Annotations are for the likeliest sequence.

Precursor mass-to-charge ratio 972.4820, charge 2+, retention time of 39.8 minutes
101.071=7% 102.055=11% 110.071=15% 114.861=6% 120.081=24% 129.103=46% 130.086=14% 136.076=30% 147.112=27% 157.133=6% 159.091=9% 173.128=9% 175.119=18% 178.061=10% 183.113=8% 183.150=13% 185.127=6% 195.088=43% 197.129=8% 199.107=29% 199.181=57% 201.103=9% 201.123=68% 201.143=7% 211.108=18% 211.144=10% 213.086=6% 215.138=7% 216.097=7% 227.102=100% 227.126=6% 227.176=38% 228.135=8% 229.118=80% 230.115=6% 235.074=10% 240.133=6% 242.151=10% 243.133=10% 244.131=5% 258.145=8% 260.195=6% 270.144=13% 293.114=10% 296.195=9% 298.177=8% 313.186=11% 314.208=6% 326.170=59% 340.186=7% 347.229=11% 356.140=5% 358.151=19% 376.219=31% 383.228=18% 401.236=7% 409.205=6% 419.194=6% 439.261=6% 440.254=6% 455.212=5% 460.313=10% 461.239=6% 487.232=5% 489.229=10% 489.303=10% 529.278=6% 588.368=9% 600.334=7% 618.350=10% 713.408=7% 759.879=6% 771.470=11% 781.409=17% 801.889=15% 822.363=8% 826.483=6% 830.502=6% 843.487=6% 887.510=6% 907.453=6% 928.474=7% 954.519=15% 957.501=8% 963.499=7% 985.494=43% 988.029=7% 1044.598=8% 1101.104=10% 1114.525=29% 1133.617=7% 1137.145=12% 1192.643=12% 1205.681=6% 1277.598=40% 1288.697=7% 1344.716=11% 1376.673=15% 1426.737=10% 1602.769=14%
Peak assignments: 147.112 = y1+ +K; 376.219 = y3+ +TQ; 489.303 = y4+ +I; 618.350 = y5+ +E; 781.409 = y6+ +Y; 928.474 = y7+ +F; 985.494 = y8+ +G; 1277.598 = y10+ +YE; 1376.673 = y11+ +V; 1602.769 = y13+ +PE; 801.889 = y13++; 229.118 = b2+ +EV; 129.103 = y1-H2O+; 130.086 = y1-NH3+; 258.145 = y2-NH3+; 600.334 = y5-H2O+; 211.108 = b2-H2O+; 102.055 = a1+; 201.123 = a2+; 314.208 = a3+; 326.170 = int. PEV; 340.186 = int. LPE; 101.071 = immonium Q; 120.081 = immonium F; 136.076 = immonium Y
Proposed sequence: EVLPEVYEGFYEITQK, probability 0.99
PTMs: none; Formula: C91H134N18O29; Calculated mass: 1942.9564 Da; Intensity explained: 41%; Backbone bonds with an ion: 11 of 15; Species: Anncaliia algerae; Precursor neutral mass: 1942.949 Da

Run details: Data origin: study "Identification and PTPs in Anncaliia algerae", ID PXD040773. The sample material stems from Anncaliia algerae. Recorded for this sample: material: purified polar tubes from germinated spores; extract: sequential extract: 2.5% SDS, then 2.5% SDS with 100 mM DTT. For digestion, trypsin was used. The measurements used Q Exactive HF as the mass spectrometer and HCD for fragmentation.